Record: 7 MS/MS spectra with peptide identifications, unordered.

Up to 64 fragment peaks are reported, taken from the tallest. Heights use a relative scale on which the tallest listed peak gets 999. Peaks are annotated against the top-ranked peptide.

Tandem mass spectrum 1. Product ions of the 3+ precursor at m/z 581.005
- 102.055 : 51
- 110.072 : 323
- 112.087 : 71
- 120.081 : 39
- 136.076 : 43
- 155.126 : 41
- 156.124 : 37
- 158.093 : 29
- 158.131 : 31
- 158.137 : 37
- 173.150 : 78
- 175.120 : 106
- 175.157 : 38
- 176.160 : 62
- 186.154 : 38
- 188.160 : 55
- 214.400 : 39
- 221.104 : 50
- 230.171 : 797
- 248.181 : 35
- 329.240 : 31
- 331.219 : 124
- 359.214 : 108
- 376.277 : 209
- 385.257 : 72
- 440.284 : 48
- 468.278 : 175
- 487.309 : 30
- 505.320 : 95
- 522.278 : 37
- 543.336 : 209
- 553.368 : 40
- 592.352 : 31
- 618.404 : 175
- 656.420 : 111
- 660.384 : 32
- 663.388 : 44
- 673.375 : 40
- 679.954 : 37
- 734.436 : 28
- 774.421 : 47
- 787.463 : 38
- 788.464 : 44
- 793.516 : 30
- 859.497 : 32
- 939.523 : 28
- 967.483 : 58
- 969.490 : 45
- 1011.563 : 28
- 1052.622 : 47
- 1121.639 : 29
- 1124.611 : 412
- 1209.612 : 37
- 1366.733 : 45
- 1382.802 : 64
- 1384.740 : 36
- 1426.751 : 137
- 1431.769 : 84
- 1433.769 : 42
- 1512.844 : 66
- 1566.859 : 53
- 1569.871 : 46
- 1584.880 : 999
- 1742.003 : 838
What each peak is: immonium E 102.055; immonium Y 136.076; intact tag 230.171; a_1 331.219; b_1 359.214; y_1 376.277; y_2-H2O 487.309; y_2 505.320; b_2 522.278; y_3 618.404; y_7 1382.802
Proposed sequence: [+229.1629]-EYK[+229.1629]EDLEK[+229.1629]
Posterior probability: 90%
Calculated mass: 1739.9914 Da | Bonds covered: 5 of 7 | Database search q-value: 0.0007 | Taxon: Homo sapiens

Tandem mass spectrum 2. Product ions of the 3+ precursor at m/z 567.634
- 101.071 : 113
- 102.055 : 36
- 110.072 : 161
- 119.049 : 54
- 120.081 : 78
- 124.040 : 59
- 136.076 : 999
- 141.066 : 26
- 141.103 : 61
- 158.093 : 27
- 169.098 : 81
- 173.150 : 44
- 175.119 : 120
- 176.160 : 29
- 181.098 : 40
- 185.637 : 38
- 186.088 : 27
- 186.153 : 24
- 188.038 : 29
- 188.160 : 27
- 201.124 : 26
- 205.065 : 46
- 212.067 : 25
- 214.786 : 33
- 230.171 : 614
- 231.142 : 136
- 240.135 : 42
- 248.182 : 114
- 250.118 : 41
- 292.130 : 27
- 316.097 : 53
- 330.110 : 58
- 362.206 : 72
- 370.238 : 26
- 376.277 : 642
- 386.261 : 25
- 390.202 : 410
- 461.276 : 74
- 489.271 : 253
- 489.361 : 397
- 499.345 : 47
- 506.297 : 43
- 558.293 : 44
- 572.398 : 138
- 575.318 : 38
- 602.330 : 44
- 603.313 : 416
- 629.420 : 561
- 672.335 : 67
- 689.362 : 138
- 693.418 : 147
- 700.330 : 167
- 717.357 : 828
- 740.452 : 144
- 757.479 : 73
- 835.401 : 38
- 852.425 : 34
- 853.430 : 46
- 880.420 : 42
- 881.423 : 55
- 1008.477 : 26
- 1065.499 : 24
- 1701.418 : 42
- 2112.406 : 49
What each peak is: immonium Q 101.071; immonium Y 136.076; int(QG-CO) 158.093; int(QG) 186.088; int(GM[+15.9949]) 205.065; intact tag 230.171; int(YQ) 292.130; a_1 362.206; y_1 376.277; b_1 390.202; a_2 461.276; b_2 489.271; y_2 489.361; y_3-CH4SO 572.398; a_3 575.318; b_3 603.313; y_4-CH4SO 629.420; a_4 689.362; y_4 693.418; b_4-NH3 700.330; b_4 717.357; y_5-CH4SO 757.479; a_5 852.425; b_5 880.420; b_6 1008.477; b_7 1065.499
Proposed sequence: [+229.1629]-C[+57.0215]VNNYQGM[+15.9949]LK[+229.1629]
Posterior probability: 99%
Calculated mass: 1699.8791 Da | Bonds covered: 9 of 9 | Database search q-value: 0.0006 | Taxon: Homo sapiens

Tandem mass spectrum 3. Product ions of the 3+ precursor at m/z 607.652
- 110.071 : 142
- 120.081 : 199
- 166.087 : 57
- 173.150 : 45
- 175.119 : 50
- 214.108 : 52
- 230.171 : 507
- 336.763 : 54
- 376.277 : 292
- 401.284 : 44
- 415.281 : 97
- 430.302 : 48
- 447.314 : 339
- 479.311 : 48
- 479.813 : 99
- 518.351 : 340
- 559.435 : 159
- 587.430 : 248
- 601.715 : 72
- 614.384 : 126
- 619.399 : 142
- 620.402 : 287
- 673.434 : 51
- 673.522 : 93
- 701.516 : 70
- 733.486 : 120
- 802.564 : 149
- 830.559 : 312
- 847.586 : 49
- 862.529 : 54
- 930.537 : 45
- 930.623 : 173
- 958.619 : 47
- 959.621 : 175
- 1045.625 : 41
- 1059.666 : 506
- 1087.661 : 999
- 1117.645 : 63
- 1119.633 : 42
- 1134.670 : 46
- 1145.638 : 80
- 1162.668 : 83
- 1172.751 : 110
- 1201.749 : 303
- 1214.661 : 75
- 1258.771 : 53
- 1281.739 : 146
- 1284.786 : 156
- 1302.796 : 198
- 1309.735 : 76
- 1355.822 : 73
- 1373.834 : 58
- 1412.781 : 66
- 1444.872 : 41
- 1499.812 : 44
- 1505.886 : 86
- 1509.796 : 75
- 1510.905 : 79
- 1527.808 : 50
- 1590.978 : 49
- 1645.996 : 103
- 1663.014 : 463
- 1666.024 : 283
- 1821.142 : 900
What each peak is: immonium H 110.071; immonium F 120.081; y_1 166.087; intact tag 230.171; b_3 614.384; a_8 1134.670; b_8-NH3 1145.638; b_8 1162.668; a_9 1281.739; b_9 1309.735; a_11 1499.812; b_11-H2O 1509.796; b_11 1527.808
Proposed sequence: [+229.1629]-RLDSARPHFMSQF
Posterior probability: 90%
Calculated mass: 1819.9355 Da | Bonds covered: 5 of 12 | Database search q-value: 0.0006 | Taxon: Homo sapiens

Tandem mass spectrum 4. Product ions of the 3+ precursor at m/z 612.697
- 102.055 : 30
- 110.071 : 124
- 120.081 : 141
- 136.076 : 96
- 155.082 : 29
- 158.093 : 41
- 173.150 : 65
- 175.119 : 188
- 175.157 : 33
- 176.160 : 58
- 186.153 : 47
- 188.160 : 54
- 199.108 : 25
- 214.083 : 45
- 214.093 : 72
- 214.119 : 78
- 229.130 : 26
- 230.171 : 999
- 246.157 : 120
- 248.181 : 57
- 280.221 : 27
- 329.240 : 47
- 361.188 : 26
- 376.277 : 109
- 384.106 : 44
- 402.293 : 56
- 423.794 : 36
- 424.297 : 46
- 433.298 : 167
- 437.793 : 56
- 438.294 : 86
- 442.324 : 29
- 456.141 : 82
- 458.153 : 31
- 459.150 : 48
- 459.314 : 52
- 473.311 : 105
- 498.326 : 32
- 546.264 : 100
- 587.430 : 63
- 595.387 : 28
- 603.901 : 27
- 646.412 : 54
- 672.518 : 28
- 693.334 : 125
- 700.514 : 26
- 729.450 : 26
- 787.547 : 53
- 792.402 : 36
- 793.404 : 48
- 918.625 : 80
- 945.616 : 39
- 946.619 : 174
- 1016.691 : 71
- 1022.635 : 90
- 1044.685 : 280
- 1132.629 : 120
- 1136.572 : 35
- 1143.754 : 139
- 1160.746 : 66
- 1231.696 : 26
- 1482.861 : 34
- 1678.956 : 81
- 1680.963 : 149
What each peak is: immonium E 102.055; immonium F 120.081; y_1-NH3 158.093; y_1 175.119; y_2-NH3 229.130; intact tag 230.171; y_2 246.157; int(VFGG) 361.188; b_4++ 437.793; b_5++ 473.311; y_6 546.264; b_1 587.430; a_2 672.518; y_7 693.334; b_2 700.514; b_3 787.547; y_8 792.402; b_5 945.616; a_6 1016.691; b_6 1044.685; y_12 1136.572; b_7 1143.754
Proposed sequence: [+229.1629]-K[+229.1629]LSSAVVFGGGEAR
Posterior probability: 99%
Calculated mass: 1835.0671 Da | Bonds covered: 10 of 13 | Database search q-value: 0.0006 | Taxon: Homo sapiens

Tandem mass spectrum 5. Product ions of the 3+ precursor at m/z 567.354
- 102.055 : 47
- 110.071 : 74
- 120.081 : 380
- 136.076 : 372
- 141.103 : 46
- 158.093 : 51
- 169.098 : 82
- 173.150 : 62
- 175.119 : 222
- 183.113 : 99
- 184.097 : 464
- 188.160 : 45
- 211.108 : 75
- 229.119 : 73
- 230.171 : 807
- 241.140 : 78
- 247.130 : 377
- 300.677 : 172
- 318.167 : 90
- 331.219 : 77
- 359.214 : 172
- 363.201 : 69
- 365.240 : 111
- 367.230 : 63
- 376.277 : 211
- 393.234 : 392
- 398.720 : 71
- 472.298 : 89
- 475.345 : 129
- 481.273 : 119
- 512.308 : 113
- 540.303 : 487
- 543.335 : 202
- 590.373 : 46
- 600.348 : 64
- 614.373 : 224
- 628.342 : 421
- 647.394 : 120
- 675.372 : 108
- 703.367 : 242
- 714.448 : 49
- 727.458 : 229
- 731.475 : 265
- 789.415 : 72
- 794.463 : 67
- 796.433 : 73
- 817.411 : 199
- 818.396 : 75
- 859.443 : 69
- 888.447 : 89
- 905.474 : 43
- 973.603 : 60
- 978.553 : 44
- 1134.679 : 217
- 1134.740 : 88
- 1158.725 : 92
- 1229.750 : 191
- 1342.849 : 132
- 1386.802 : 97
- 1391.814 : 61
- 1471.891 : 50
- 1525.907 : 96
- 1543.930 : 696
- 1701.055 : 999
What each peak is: immonium E 102.055; y_1-NH3 158.093; y_1 175.119; intact tag 230.171; a_1 331.219; b_1 359.214; b_2 472.298; b_3 543.335; b_4 614.373; y_4-NH3 714.448; b_5 727.458; y_4 731.475; y_6 973.603
Proposed sequence: [+229.1629]-ELAALLEAQK[+229.1629]R
Posterior probability: 99%
Calculated mass: 1699.0398 Da | Bonds covered: 7 of 10 | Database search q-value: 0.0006 | Taxon: Homo sapiens

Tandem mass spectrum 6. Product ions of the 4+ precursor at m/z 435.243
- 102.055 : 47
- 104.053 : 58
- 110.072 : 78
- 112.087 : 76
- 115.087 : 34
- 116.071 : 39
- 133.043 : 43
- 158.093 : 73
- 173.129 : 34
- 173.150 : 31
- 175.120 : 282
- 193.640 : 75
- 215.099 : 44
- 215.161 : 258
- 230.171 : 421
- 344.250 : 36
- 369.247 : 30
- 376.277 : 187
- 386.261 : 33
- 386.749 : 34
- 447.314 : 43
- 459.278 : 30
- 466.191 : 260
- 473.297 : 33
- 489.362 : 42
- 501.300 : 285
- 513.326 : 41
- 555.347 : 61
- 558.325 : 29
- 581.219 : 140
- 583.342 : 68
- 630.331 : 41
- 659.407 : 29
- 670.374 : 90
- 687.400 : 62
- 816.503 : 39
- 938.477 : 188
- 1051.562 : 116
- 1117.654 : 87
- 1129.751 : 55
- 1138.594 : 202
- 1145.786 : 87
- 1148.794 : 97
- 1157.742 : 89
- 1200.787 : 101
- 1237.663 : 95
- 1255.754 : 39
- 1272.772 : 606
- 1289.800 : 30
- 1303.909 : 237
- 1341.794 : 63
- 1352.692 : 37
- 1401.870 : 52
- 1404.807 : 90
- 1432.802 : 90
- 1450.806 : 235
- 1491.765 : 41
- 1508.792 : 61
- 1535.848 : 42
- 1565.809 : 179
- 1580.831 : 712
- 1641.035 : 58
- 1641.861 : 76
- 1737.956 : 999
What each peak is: immonium M 104.053; immonium R-NH3 112.087; immonium C(cam) 133.043; y_1-NH3 158.093; y_1 175.120; b_1++ 193.640; intact tag 230.171; y_3 466.191; b_2 501.300; y_4 581.219; b_3-NH3 583.342; a_4 659.407; b_4-NH3 670.374; b_4 687.400; y_5 938.477; y_6 1051.562; a_6 1129.751; y_7 1138.594; b_6 1157.742; y_8 1237.663; b_7-NH3 1255.754; b_7 1272.772; y_9 1352.692; a_8 1404.807; b_8 1432.802; parent 1737.956
Proposed sequence: [+229.1629]-RDVSLK[+229.1629]DC[+57.0215]MR
Posterior probability: 99%
Calculated mass: 1736.9431 Da | Bonds covered: 9 of 9 | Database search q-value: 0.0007 | Taxon: Homo sapiens

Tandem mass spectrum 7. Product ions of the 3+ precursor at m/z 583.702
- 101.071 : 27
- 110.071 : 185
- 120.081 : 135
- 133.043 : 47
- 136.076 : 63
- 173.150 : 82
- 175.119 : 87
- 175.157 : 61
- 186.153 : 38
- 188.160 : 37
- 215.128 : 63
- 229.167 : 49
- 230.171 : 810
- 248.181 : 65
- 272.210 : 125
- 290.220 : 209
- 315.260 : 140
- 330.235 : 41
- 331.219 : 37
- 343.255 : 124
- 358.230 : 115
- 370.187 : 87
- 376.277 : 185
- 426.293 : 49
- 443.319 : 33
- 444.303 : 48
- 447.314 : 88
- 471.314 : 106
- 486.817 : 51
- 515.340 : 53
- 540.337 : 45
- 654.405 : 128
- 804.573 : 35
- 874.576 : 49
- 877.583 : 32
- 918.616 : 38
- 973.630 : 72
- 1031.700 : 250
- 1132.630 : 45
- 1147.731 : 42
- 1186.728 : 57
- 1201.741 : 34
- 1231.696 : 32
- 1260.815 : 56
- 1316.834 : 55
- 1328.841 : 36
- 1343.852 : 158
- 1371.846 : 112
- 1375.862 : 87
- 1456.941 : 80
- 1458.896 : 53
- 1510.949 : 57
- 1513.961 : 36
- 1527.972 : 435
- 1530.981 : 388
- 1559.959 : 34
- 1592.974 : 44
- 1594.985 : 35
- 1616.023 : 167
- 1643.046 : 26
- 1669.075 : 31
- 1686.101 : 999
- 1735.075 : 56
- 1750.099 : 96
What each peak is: intact tag 230.171; a_1 315.260; b_1 343.255; y_1 376.277; b_2-CH4SO 426.293; y_2 447.314; b_4-CH4SO 654.405; y_3 804.573; y_4 918.616; y_5 1031.700
Proposed sequence: [+229.1629]-LM[+15.9949]LDLNK[+229.1629]AK[+229.1629]
Posterior probability: 90%
Calculated mass: 1748.0839 Da | Bonds covered: 6 of 8 | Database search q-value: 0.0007 | Taxon: Homo sapiens

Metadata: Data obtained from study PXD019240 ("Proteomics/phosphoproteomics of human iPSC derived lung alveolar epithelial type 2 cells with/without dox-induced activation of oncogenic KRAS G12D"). Taxon: Homo sapiens. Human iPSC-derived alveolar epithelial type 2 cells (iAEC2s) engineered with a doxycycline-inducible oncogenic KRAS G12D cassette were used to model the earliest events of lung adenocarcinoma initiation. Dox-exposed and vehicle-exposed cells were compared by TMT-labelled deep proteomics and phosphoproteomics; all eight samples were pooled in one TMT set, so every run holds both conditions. Digestion protease: trypsin. The mass spectrometer was Q Exactive HF-X. Fragment peaks have been charge-reduced to 1+ wherever their charge could be determined.